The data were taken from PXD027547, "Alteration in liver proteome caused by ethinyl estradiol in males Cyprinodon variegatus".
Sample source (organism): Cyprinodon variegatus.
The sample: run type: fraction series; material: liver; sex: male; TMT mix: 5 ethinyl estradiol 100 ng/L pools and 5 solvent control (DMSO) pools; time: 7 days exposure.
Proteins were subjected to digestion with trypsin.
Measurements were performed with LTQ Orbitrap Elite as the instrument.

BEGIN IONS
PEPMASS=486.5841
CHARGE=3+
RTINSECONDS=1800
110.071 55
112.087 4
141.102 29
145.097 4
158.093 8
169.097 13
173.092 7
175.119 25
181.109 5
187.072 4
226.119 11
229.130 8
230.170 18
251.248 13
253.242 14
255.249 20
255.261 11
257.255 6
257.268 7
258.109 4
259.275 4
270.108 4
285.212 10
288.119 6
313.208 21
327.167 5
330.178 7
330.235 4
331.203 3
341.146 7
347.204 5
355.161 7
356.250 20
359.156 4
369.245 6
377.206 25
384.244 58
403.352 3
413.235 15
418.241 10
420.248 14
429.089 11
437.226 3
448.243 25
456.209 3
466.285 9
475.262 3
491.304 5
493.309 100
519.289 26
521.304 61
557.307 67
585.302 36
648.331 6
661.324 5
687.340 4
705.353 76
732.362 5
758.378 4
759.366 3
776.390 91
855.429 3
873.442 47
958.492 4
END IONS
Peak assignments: y1 +R (175.119); y3 +TA (347.204); y4 +A (418.241); y5 +T (519.289); y6 +E (648.331); y7 +G (705.353); y8 +A (776.390); y9 +P (873.442); y9²⁺ (437.226); b1 +(+229.16)-M(+15.99) (377.206); b2 +A (448.243); b3 +H (585.302); y1-NH3 (158.093); y2-NH3 (229.130); y3-NH3 (330.178); y7-H2O (687.340); y8-H2O (758.378); y8-NH3 (759.366); y9-H2O (855.429); b2-CH4SO (384.244); b3-CH4SO (521.304); a2 (420.248); a3 (557.307); internal PA-CO (141.102); internal TA-CO (145.097); internal PA (169.097); internal TA (173.092); internal GE (187.072); internal PAG (226.119); internal AGE (258.109); internal GET-H2O (270.108); internal GET (288.119); internal PAGE (355.161); internal AGET (359.156); internal PAGET (456.209); imm(H) (110.071); imm(R-NH3) (112.087); cleaved tag (230.170)
Top hit: (+229.16)-M(+15.99)AHPAGETATAR [0.99]
Elemental formula: C57[13C]4H101N18[15N]O20S | Precursor error: +0.6 ppm | Explained intensity: 71% | Cleavages seen: 10 of 11 | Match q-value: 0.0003 | Protein match: (S)-2-hydroxy-acid oxidase (A0A3Q2CDN7) | Protein positions: 85-96 | Organism: Cyprinodon variegatus | Neutral mass: 1456.730 Da | Order taken from the database: T10-A11